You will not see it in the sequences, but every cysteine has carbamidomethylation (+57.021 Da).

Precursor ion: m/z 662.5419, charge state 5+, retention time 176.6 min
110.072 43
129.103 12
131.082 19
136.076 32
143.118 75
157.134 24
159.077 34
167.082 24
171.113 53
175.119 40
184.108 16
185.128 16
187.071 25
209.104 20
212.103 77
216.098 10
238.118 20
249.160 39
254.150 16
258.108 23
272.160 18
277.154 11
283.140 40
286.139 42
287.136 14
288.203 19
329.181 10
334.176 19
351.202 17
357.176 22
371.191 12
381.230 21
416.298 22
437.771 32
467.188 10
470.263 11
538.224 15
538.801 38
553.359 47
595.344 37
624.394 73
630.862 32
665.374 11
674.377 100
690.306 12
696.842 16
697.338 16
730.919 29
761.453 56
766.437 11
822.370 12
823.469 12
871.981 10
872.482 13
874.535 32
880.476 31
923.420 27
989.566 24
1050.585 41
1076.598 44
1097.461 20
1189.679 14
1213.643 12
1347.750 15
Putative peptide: [Carbamyl]-VADALTNAVAHVDDMPNALSALSDLHAHKLR
Estimated probability: 0.99
PTMs: carbamylation on the N-terminus; Molecular formula: C141H230N44O46S; Monoisotopic mass: 3307.6732 Da; Error: -0.0 ppm; Backbone bonds with an ion: 15 of 30; Source protein: Hemoglobin subunit alpha (HBA1, P69905); Taxon: Homo sapiens; Precursor neutral mass: 3307.673 Da
Fragment ions:
immonium H: 110.07
int(SA-CO): 131.08
int(AV-CO): 143.12
int(AL-CO): 157.13
int(SA): 159.08
int(AV): 171.11
y(1)+: 175.12
int(PN-CO): 184.11
int(AL): 185.13
int(AD): 187.07
int(AH): 209.10
int(PN): 212.10
int(TN): 216.10
int(ALS-H2O): 254.15
int(ADA): 258.11
int(ALS): 272.16
int(PNA): 283.14
int(TNA): 287.14
y(2)+: 288.20
int(LTN): 329.18
int(ADAL): 371.19
y(6)++: 381.23
y(3)+: 416.30
y(7)++: 437.77
int(HVDD): 467.19
y(9)++: 538.80
y(4)+: 553.36
y(10)++: 595.34
y(5)+: 624.39
y(11)++: 630.86
y(12)-H2O++: 665.37
y(12)++: 674.38
y(13)++: 730.92
y(6)+: 761.45
y(14)++: 766.44
y(16)++: 871.98
y(16)++ 13C: 872.48
y(7)+: 874.54
y(8)+: 989.57
y(9)+: 1076.60
y(10)+: 1189.68
y(12)+: 1347.75

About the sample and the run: Organism: Homo sapiens. Experimental condition: material: peripheral blood mononuclear cells; treatment: inflammatory stimulation; extract: cytoplasmic protein fraction; method: Q Exactive, shotgun LC-MS/MS. Protein cleavage by trypsin. Note that fragmentation was by HCD.